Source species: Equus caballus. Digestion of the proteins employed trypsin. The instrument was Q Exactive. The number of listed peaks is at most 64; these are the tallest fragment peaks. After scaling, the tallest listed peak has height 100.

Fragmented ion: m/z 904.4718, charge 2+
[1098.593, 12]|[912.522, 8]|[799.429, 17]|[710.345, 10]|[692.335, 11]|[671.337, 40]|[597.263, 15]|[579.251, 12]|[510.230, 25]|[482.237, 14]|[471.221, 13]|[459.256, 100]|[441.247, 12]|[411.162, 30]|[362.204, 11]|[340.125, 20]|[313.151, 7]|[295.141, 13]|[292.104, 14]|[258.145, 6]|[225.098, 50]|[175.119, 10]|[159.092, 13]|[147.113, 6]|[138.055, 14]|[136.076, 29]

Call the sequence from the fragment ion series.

Taking the precursor at m/z 904.4718 with its charge of 2+, we get a neutral mass of 1806.929 Da.

The y-ion series, read from the C-terminus, with a start of 19.018 (water plus a proton):
y1 147.113: +128.095 = K
y3 362.204: +215.091 = a gap that fits N + T, or Q + S (order open)
y4 459.256: +97.052 = P
y6 671.337: +212.081 = a gap that fits D + P (order open)
y7 799.429: +128.092 = K
y8 912.522: +113.093 = L/I
y9 1098.593: +186.071 = W
Subtracting the last y ion from MH+: 709.34 = unidentified residues

For the b series, read from the N-terminus and start from a proton (1.007):
b2 225.098: +224.091 = a gap that fits H + S (order open)
b3 340.125: +115.027 = D
b4 411.162: +71.037 = A
b5 510.230: +99.068 = V
b6 597.263: +87.033 = S
b7 710.345: +113.082 = L/I

From these steps alone: [gap 224.091]DAVSLWLK[gap 212.081]P[gap 215.091]K. Leu and Ile weigh the same, so both are written L.

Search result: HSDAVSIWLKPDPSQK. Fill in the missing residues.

- HS: calculated 224.091, observed 224.091
- PD: calculated 212.080, observed 212.081
- SQ: calculated 215.091, observed 215.091
Total: 1806.926 Da calculated, 1806.929 Da from the precursor.

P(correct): 99%
Peaks accounted for: y(1) at 147.113, imm. W at 159.092, b(2) at 225.098, y(2)-NH3 at 258.145, internal PSQ-H2O at 295.141, internal PSQ at 313.151, b(3) at 340.125, y(3) at 362.204, b(4) at 411.162, y(4)-H2O at 441.247, y(4) at 459.256, a(5) at 482.237, b(5) at 510.230, b(6)-H2O at 579.251, b(6) at 597.263, y(6) at 671.337, b(7)-H2O at 692.335, b(7) at 710.345, y(7) at 799.429, y(8) at 912.522, y(9) at 1098.593